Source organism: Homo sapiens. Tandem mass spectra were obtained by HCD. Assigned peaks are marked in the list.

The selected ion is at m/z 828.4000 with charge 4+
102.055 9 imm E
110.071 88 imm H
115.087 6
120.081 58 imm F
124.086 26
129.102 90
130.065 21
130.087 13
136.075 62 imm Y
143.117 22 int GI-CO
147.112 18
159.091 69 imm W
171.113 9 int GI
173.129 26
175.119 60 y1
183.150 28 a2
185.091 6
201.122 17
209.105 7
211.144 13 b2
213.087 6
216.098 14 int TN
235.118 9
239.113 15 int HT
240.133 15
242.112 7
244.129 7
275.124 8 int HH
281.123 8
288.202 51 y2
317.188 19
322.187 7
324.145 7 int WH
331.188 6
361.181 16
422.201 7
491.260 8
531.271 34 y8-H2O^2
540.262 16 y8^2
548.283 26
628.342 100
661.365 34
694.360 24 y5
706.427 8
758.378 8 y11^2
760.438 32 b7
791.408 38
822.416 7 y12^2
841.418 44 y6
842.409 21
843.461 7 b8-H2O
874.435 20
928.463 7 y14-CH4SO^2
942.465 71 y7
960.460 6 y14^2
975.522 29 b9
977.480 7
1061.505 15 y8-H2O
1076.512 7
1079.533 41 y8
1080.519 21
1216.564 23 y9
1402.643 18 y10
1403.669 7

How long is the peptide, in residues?
A total of 26 residues.

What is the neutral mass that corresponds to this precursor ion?
3309.571 Da, the result of (m/z minus 1.00728) times 4.

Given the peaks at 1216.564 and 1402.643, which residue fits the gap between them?
The interval measures 186.079 and matches tryptophan (W), residue mass 186.079.

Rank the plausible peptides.
PIEHGIITNWDDM[Oxidation]EKIWHHTFYNELR
Probability correct: 0.99

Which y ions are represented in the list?
y1, y2, y5, y6, y7, y8, y9, y10, y11, y12 and y14.